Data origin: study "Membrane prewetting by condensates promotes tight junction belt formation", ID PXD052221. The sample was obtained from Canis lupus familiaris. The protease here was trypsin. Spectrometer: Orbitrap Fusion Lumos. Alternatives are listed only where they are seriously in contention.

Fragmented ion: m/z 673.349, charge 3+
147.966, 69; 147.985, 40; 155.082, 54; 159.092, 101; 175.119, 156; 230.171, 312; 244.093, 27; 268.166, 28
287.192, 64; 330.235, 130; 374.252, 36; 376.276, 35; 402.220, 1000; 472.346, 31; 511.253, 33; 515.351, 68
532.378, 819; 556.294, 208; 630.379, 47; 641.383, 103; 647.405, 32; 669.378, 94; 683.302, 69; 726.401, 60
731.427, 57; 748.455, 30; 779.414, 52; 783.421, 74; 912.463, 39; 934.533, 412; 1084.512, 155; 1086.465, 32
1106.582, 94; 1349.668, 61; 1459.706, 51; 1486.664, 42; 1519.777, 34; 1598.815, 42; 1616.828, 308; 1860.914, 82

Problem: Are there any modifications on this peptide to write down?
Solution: Yes, the peptide bears a TMT 6/10/11-plex tag on the N-terminus and a TMT 6/10/11-plex tag on K14.

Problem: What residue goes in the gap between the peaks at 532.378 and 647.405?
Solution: gap=115.027; residue=aspartate (D); residue mass=115.027

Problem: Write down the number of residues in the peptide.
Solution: The peptide has 15 residues.

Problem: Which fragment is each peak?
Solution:
- int(PG), 155.08
- imm W, 159.09
- y1+, 175.12
- cleaved tag, 230.17
- int(GGE), 244.09
- int(PGL), 268.17
- b1+, 287.19
- b2+, 402.22
- int(PGLGGE), 511.25
- y2-NH3+, 515.35
- y2+, 532.38
- b4+, 556.29
- y3-NH3+, 630.38
- a5+, 641.38
- y3+, 647.41
- b5+, 669.38
- b6+, 726.40
- y4-NH3+, 731.43
- y4+, 748.46
- b7+, 783.42
- b8+, 912.46
- y5+, 934.53
- b10+, 1084.51
- y7+, 1106.58
- y10+, 1349.67
- b13+, 1486.66
- y12+, 1519.78
- y13-H2O+, 1598.82
- y13+, 1616.83

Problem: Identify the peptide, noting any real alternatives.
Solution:
1) (tmt)-GDPGLGGEGDWTDK(tmt)R, almost certain

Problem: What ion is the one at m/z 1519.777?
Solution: The annotation at m/z 1519.777 is y12+, which stands for the last 12 residues (GLGGEGDWTDKR), charge 1+.

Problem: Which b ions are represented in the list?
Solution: b1, b2, b4, b5, b6, b7, b8, b10 and b13.